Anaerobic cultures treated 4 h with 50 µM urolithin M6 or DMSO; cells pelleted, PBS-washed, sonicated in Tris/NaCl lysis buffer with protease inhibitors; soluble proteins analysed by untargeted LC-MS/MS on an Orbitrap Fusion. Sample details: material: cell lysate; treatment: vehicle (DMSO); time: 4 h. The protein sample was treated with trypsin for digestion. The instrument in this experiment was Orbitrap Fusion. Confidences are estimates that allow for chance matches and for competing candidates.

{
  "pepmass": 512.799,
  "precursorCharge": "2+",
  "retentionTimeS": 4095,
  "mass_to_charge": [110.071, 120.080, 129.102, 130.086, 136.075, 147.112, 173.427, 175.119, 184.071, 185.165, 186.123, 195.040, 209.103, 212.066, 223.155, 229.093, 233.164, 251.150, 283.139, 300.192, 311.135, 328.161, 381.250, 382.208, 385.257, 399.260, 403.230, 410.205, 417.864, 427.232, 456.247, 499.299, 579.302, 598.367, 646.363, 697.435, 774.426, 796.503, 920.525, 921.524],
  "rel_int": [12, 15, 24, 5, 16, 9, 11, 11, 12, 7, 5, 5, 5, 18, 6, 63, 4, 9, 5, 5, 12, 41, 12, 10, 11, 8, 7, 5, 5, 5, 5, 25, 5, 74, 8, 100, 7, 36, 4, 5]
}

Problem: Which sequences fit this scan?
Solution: {"NNVVVNPLR": 0.99}

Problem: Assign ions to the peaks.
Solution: 175.119 y1, 212.066 b2-17, 229.093 b2, 311.135 b3-17, 328.161 b3, 385.257 y3, 410.205 b4-17, 427.232 b4, 499.299 y4, 598.367 y5, 697.435 y6, 796.503 y7

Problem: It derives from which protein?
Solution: D-glycero-alpha-D-manno-heptose-7-phosphate kinase (ABID13_002908, A0A3E2VRY3, Enterocloster citroniae), residues 172 to 180 (not unique: other genes encoding it, 2).

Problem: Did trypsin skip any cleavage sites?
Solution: Zero.

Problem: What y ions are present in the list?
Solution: y1, y3, y4, y5, y6 and y7.